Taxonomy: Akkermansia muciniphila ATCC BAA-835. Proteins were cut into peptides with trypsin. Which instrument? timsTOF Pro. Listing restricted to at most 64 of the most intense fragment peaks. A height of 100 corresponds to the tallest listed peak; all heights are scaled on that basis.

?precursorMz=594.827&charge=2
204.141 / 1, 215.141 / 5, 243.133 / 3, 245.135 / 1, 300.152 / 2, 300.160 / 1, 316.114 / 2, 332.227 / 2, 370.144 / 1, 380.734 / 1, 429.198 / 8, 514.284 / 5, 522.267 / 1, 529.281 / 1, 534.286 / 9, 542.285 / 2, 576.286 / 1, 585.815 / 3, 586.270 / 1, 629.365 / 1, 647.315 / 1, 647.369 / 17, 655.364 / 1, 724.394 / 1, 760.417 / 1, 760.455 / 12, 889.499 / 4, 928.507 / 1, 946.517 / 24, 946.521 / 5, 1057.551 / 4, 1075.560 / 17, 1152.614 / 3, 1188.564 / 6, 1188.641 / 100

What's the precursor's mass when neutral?
1187.639 Da, found by subtracting 1.00728 from the m/z and multiplying the difference by 2.

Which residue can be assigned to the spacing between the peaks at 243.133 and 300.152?
Gap 57.019: glycine (G), residue mass 57.021.

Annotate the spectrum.
| m/z | ion |
|---|---|
| 332.227 | y3 +KGK |
| 534.286 | y5 +SD |
| 647.369 | y6 +I |
| 760.455 | y7 +I |
| 380.734 | y7(2+) |
| 889.499 | y8 +E |
| 946.521 | y9 +G |
| 1075.560 | y10 +E |
| 243.133 | b2 +IE |
| 300.152 | b3 +G |
| 429.198 | b4 +E |
| 542.285 | b5 +I |
| 655.364 | b6 +I |
| 629.365 | y6-18 |
| 928.507 | y9-18 |
| 1057.551 | y10-18 |
| 529.281 | y10-18(2+) |
| 724.394 | b7-18 |
| 215.141 | a2 |
| 514.284 | a5 |
| 585.815 | precursor-18(2+) |
| 1188.641 | precursor |
| 316.114 | internal EGE |

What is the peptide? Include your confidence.
IEGEIISDKGK (confident, 99%)

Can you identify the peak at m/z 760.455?
m/z: 760.455 | Ion: y7 | Description: the last 7 residues (IISDKGK), charge 1+

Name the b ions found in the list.
b2, b3, b4, b5 and b6.